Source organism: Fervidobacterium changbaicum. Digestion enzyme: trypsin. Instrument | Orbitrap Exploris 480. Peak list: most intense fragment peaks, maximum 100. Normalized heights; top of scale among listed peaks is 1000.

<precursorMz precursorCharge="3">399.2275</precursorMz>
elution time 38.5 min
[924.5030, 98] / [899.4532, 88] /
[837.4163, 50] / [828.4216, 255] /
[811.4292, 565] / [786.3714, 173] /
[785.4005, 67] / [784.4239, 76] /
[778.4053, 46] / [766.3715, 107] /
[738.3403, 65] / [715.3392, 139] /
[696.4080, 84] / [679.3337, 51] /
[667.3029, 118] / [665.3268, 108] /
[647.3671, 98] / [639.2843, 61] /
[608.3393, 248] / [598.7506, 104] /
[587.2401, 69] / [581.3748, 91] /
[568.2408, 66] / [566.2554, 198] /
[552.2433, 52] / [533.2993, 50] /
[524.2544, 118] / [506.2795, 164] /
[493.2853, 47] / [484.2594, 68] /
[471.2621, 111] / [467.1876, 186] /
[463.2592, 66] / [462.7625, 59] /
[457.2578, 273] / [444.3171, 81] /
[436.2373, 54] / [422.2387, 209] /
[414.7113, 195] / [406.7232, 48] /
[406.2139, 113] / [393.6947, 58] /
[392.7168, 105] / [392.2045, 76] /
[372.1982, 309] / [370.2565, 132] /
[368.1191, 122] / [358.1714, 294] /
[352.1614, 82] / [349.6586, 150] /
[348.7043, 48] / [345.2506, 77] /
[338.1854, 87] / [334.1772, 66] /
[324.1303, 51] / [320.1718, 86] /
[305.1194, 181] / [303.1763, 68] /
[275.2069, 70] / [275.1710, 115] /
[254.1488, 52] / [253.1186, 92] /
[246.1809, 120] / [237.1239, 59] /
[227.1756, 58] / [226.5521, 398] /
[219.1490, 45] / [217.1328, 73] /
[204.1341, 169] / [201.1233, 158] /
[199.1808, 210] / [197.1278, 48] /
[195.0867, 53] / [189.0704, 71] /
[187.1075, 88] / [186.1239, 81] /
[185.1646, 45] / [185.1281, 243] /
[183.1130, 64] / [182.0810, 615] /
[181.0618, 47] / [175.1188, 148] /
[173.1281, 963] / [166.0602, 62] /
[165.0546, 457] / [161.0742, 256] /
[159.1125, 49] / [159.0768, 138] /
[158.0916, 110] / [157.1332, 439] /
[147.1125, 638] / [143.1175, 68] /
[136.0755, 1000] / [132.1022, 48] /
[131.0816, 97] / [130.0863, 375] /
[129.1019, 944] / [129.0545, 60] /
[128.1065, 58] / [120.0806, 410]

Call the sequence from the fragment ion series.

The precursor is at m/z 399.2275, its charge is 3+, and its neutral mass is 1194.661 Da.

y ions in order from the C-terminus, measured from water plus a proton (19.018):
y1 147.1125: +128.0947 = K
y2 246.1809: +99.0684 = V
y3 345.2506: +99.0697 = V
y4 444.3171: +99.0665 = V
y5 581.3748: +137.0577 = H
y6 696.4080: +115.0332 = D
y7 811.4292: +115.0212 = D
y8 924.5030: +113.0738 = L/I
What remains between the final y ion and the whole peptide (MH+)? 271.16 = a stretch of undetermined residues

That gives {271.16}LDDHVVVK; these steps do not settle the rest. L stands for leucine or isoleucine, which have the same mass.

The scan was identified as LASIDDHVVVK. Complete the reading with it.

271.16 = LAS (calculated 271.153)
The peptide's calculated mass is 1194.661 Da.

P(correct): 99%
What each peak is: {"y3^2": 173.1281, "y1-H2O": 129.1019, "y1": 147.1125, "y7": 811.4292, "a2": 157.1332, "y1-NH3": 130.0863, "b2": 185.1281, "int(DDHV)": 467.1876, "y9^2": 506.2795, "int(DDH)": 368.1191, "y2": 246.1809, "y7^2": 406.2139, "y8": 924.5030, "y5": 581.3748, "y6": 696.4080, "int(DHV)": 352.1614, "y4": 444.3171, "y3": 345.2506, "y8^2": 462.7625, "b3-H2O": 254.1488, "y6^2": 348.7043}